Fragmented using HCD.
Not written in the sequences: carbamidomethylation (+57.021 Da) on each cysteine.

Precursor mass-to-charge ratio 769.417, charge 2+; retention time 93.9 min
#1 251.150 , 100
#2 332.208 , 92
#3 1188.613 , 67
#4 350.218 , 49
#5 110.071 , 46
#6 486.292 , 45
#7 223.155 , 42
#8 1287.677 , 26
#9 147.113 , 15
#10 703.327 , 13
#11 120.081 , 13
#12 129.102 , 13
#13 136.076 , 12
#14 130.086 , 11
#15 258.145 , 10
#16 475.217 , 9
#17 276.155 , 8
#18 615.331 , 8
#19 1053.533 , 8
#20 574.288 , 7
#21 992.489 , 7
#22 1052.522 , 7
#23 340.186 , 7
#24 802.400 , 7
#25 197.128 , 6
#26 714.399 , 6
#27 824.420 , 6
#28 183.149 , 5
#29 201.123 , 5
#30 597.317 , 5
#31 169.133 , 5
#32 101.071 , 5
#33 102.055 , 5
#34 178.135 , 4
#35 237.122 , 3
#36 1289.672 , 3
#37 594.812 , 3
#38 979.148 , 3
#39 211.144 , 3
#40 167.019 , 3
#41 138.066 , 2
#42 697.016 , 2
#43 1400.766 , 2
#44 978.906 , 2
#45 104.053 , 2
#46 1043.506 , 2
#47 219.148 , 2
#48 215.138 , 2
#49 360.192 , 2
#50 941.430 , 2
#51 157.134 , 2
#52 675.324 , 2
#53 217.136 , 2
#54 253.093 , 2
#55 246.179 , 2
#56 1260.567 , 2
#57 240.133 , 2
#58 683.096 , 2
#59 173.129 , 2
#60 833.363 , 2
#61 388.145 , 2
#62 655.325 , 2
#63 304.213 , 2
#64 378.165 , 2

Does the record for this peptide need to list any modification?
Nope.

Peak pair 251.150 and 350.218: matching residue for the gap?
With a residue mass of 99.068, valine (V) matches the gap of 99.068.

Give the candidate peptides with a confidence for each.
HLVPVYDVEPLEK
How sure: 99%

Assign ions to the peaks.
102.055 [Imm-E]; 110.071 [Imm-H]; 129.102 [y1-H2O]; 130.086 [y1-NH3]; 136.076 [Imm-Y]; 147.113 [y1]; 169.133 [internal VP-CO]; 183.149 [internal PL-CO]; 197.128 [internal VP]; 211.144 [internal PL]; 223.155 [a2]; 251.150 [b2]; 258.145 [y2-H2O]; 276.155 [y2]; 332.208 [b3-H2O]; 340.186 [internal EPL]; 350.218 [b3]; 360.192 [internal PVY]; 378.165 [internal VYD]; 475.217 [internal PVYD]; 486.292 [y4]; 574.288 [internal PVYDV]; 594.812 [y10++]; 597.317 [y5-H2O]; 615.331 [y5]; 703.327 [internal PVYDVE]; 714.399 [y6]; 824.420 [b7]; 992.489 [y8]; 1188.613 [y10]; 1287.677 [y11]; 1400.766 [y12]

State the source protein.
Pre-mRNA-processing-splicing factor 8 (PRPF8, Q6P2Q9), residues 904 to 916.